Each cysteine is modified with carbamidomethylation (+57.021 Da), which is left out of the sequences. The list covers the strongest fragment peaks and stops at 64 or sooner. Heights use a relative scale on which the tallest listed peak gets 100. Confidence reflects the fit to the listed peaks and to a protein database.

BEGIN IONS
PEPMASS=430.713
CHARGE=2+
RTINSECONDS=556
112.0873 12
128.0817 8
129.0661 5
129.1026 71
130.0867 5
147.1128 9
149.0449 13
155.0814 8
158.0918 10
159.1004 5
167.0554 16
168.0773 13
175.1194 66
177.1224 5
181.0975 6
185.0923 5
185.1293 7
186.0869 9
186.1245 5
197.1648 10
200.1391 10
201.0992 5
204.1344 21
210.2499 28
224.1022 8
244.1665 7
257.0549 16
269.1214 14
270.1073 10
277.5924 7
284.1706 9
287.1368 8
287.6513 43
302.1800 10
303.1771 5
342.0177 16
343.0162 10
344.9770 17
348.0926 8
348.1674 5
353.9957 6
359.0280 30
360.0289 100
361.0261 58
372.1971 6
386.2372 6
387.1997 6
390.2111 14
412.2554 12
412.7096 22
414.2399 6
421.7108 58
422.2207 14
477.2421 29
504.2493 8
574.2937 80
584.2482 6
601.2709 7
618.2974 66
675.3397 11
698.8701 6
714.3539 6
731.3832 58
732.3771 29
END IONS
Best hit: QGTPSSQR (0.90)
Theoretical neutral mass: 859.4148 Da
Explained intensity: 36%
Bond coverage: 7 of 7
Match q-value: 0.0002
Protein match: RNA-binding protein 7 (RBM7, Q9Y580)
Protein positions: 191-198
Fragment assignments: 175.1194 y1, 303.1771 y2, 390.2111 y3, 477.2421 y4, 574.2937 y5, 287.6513 y5++, 675.3397 y6, 732.3771 y7, 186.0869 b2, 287.1368 b3, 372.1971 y3-H2O, 714.3539 y7-H2O, 168.0773 b2-H2O, 269.1214 b3-H2O, 270.1073 b3-NH3, 158.0918 a2, 421.7108 precursor-H2O++, 112.0873 imm. R-NH3

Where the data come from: Species sampled: Homo sapiens. The protease used was trypsin. Fragment spectra were generated by HCD and measured on LTQ Orbitrap.